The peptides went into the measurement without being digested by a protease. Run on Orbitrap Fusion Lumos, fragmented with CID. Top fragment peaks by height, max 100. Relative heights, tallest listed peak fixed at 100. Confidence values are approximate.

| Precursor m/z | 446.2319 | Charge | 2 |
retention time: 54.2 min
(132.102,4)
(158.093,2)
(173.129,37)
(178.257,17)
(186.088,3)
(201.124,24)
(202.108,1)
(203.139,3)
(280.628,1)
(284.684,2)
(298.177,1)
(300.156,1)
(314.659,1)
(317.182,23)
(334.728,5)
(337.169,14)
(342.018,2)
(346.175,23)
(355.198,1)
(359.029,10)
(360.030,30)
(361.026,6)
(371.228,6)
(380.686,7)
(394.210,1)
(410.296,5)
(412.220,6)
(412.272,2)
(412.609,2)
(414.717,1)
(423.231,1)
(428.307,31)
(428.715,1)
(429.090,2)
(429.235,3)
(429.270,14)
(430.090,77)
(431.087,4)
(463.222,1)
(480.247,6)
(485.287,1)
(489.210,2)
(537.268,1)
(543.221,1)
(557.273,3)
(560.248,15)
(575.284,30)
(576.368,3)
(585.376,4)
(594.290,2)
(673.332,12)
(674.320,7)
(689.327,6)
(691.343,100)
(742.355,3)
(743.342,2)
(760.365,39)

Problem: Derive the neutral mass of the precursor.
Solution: Applying (m/z − 1.00728) × 2 yields 890.449 Da.

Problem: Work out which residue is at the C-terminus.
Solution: The residue is leucine or isoleucine (L/I).

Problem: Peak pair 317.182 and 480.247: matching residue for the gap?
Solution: They sit 163.065 apart, and that matches tyrosine (Y) (residue mass 163.063).

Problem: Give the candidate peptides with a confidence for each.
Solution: {"SIPGGYNAL": 0.99}

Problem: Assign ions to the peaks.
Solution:
y1 +L: 132.102
y2 +A: 203.139
y3 +N: 317.182
y4 +Y: 480.247
y5 +G: 537.268
y6 +G: 594.290
y7 +P: 691.343
b2 +SI: 201.124
b3 +P: 298.177
b4 +G: 355.198
b5 +G: 412.220
b6 +Y: 575.284
b7 +N: 689.327
b8 +A: 760.365
y3-NH3: 300.156
y4-NH3: 463.222
y7-NH3: 674.320
b5-H2O: 394.210
b6-H2O: 557.273
b8-H2O: 742.355
b8-NH3: 743.342
a2: 173.129
int(NA-CO): 158.093
int(NA): 186.088
int(PGGYN): 489.210
int(PGGYNA): 560.248